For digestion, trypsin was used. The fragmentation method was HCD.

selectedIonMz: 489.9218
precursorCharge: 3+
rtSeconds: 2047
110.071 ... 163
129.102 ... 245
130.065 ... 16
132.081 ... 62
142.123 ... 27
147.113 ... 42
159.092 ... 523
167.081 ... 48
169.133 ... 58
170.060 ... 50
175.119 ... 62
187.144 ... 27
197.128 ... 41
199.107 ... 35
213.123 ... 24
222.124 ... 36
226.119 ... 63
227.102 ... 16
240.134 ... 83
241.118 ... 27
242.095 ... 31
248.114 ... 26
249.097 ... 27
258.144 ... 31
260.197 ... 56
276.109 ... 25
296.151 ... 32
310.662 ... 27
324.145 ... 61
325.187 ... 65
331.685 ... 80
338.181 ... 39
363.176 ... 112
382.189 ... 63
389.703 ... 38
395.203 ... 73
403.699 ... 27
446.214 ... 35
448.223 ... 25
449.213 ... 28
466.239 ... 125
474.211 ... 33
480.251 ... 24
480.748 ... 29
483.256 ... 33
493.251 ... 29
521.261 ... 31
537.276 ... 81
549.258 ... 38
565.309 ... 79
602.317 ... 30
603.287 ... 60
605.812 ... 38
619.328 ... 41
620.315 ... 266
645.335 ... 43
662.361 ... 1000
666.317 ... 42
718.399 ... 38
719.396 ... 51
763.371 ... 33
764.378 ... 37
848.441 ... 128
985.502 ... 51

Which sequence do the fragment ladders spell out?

In neutral form, the 3+ precursor at m/z 489.9218 has a mass of 1466.744 Da.

y series, C-terminal end first, starting from the mass of water plus a proton (19.018):
y1 175.119: +156.101 = R
y2 338.181: +163.062 = Y
y3 466.239: +128.058 = Q
y4 565.309: +99.070 = V
y5 662.361: +97.052 = P
y6 848.441: +186.080 = W
y7 985.502: +137.061 = H
How far from the last y ion to MH+? 482.25 = residues not identified by this step

With a proton (1.007) as the starting point, the b ladder from the N-terminus reads:
b2 258.144: +257.137 = possibly E + K, or R + T
b4 483.256: +225.112 = possibly P + Q
b5 620.315: +137.059 = H

Partial sequence: [257.137 Da][225.112 Da]HWPVQYR.

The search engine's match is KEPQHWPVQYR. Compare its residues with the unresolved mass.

Gap 257.137 -> KE (257.138)
Gap 225.112 -> PQ (225.111)
Calculated mass 1466.742 Da; observed 1466.744 Da.

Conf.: very strong
Fragment matches: 662.361: y5, 159.092: W immonium, 620.315: b5, 110.071: H immonium, 848.441: y6, 466.239: y3, 363.176: int PQH, 240.134: b2-H2O, 331.685: y5^2+, 565.309: y4, 325.187: int PVQ, 226.119: int PQ, 175.119: y1, 324.145: int HW, 603.287: b5-NH3, 169.133: int PV-CO, 985.502: y7, 645.335: y5-NH3, 197.128: int PV, 338.181: y2, 605.812: y9^2+, 549.258: int PQHW, 199.107: int EP-CO, 483.256: b4, 296.151: int HW-CO, 258.144: b2, 493.251: y7^2+, 449.213: y3-NH3, 403.699: b6^2+, 310.662: b5^2+, 241.118: b2-NH3, 227.102: int EP